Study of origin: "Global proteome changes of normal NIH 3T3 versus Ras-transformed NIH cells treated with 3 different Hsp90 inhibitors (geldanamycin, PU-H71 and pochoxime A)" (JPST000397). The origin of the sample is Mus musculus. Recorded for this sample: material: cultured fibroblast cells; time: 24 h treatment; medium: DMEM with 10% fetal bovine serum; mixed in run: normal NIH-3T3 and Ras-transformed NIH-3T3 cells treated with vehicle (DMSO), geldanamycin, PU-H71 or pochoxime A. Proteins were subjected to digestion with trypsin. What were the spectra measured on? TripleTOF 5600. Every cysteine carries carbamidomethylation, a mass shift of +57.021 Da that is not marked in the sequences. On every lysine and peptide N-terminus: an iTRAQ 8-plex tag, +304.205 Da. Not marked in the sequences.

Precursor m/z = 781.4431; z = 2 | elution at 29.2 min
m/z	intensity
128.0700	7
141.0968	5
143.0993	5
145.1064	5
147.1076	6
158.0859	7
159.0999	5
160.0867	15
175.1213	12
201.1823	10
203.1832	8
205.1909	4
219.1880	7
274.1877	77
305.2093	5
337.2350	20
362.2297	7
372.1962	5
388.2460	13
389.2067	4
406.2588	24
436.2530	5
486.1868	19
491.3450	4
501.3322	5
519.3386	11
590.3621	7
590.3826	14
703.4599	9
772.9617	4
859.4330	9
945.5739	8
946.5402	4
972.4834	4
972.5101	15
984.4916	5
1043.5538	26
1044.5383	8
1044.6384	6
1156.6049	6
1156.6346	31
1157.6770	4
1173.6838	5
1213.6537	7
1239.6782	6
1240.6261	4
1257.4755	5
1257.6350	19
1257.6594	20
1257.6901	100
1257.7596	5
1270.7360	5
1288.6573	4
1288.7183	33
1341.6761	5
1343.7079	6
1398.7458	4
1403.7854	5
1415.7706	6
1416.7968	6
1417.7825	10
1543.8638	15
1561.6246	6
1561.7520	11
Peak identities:
  175.1213 y1 +R
  274.1877 y2 +V
  389.2067 y3 +D
  859.4330 y7
  972.5101 y8 +L
  1043.5538 y9 +A
  1156.6346 y10 +I
  406.2588 b1 +T
  519.3386 b2 +I
  590.3826 b3 +A
  703.4599 b4 +L
  945.5739 b6 +NQ
  1044.6384 b7 +V
  1173.6838 b8 +E
  1288.7183 b9 +D
  501.3322 b2-H2O
  491.3450 a2
Sequences that fit:
1. TIALNQVEDVR [99%]
Molecular formula: C60[13C]7H116N19[15N]O22
Precursor mass error: -4.0 ppm
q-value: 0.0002
Precursor neutral mass: 1560.872 Da